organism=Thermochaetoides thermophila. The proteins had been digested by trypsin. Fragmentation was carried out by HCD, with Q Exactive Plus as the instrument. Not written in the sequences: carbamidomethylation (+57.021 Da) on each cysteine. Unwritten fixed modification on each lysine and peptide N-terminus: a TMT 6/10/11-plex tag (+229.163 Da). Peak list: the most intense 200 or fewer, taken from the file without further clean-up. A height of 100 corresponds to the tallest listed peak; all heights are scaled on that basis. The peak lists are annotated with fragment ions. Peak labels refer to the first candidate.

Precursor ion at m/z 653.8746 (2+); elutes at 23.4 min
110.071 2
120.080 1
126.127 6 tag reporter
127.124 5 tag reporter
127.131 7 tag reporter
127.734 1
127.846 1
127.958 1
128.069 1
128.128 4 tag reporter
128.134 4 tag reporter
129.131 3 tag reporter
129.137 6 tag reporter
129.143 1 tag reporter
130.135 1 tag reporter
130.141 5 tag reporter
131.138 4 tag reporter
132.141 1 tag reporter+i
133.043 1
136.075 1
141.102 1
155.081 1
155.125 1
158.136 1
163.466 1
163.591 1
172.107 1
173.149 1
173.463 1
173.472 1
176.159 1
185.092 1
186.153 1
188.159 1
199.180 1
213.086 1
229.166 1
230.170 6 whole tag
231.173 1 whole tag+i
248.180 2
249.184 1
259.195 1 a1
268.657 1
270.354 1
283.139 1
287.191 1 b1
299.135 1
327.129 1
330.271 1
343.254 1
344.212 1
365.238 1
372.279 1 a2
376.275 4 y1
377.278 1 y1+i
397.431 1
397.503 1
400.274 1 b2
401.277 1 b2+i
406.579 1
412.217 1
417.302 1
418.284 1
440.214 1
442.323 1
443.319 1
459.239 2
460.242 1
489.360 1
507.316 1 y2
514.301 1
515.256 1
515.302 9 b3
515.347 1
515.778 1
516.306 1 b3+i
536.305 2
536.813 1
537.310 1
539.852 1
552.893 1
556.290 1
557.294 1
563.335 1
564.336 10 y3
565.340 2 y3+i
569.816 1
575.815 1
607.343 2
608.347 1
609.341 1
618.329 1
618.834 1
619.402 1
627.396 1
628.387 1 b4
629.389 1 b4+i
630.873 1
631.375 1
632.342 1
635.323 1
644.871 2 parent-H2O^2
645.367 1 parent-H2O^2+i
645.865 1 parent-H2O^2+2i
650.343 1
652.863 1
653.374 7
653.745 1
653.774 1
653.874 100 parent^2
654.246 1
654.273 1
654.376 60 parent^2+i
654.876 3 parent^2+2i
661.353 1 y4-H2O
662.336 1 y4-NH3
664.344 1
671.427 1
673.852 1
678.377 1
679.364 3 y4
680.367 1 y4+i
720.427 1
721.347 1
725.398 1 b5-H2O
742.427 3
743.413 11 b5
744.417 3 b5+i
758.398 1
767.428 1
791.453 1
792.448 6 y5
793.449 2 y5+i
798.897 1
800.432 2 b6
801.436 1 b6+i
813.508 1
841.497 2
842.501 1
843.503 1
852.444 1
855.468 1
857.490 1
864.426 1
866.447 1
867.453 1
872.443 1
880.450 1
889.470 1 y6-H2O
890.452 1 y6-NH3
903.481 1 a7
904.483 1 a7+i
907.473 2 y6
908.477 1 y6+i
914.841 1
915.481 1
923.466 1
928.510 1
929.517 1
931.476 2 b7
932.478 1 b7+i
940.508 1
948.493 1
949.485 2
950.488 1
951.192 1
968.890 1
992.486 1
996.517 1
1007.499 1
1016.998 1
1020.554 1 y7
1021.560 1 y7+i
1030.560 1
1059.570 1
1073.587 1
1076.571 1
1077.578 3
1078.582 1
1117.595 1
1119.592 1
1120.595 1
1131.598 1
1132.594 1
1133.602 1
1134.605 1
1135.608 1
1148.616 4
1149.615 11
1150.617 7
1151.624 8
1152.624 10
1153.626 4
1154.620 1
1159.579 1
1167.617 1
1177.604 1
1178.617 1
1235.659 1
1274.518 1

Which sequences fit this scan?
GLDLDGMK
Probability: 99%
Probably co-isolated: IVNADVPDNLAACK, charge 3, m/z 653.36; its peaks: b2 442.32, y2 536.31, y3 607.34, y4 678.38, b5 742.43, b6 841.50, b9 1167.62